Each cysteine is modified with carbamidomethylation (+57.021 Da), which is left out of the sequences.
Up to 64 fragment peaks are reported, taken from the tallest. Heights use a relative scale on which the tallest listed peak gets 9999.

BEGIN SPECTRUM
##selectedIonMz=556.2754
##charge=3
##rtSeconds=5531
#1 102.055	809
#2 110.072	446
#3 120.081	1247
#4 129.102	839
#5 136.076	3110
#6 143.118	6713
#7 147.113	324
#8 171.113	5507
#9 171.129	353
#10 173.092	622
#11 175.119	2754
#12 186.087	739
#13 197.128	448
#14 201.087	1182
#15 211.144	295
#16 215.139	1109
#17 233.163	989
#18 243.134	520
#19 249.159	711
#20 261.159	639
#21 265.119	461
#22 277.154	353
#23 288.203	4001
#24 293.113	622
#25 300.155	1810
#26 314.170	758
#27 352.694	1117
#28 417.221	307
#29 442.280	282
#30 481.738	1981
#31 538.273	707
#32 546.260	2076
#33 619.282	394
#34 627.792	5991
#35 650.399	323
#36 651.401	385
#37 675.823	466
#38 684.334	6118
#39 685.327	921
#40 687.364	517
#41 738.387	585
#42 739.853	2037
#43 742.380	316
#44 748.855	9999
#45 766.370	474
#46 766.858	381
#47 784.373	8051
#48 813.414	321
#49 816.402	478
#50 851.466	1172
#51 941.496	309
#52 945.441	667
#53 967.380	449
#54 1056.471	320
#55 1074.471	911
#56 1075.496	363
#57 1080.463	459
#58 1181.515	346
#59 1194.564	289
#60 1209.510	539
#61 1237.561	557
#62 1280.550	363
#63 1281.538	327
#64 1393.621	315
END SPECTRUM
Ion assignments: 175.119 is y1; 288.203 is y2; 352.694 is y5++; 417.221 is y6++; 481.738 is y7++; 546.260 is y8++; 627.792 is y9++; 684.334 is y10++; 748.855 is y11++; 784.373 is y12++; 171.113 is b2; 300.155 is b3; 687.364 is y5-NH3; 816.402 is y6-NH3; 945.441 is y7-NH3; 1237.561 is y9-NH3; 619.282 is y9-NH3++; 675.823 is y10-NH3++; 739.853 is y11-H2O++; 143.118 is a2; 173.092 is int AE-CO; 201.087 is int AE; 215.139 is int EL-CO; 243.134 is int EL; 249.159 is int LY-CO; 265.119 is int YE-CO; 277.154 is int LY; 293.113 is int YE; 314.170 is int AEL; 102.055 is immonium E; 136.076 is immonium Y
Proposed sequence: VAELYEEEMRELR
Chance of being right: 99%
Calculated mass: 1665.8032 Da
Mass error: +0.7 ppm
Matched intensity: 81%
Backbone bonds with an ion: 10 of 12
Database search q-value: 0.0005
From protein: Desmin (Des, P31001)
Residues: 150-162
Organism: Mus musculus
Observed mass: 1665.804 Da

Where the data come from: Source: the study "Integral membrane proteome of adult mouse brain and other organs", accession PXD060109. Species of origin: Mus musculus. Sample details: genotype: wild type; material: bladder; extract: integral membrane fraction (carbonate-extracted); time: adult. For digestion, trypsin was used.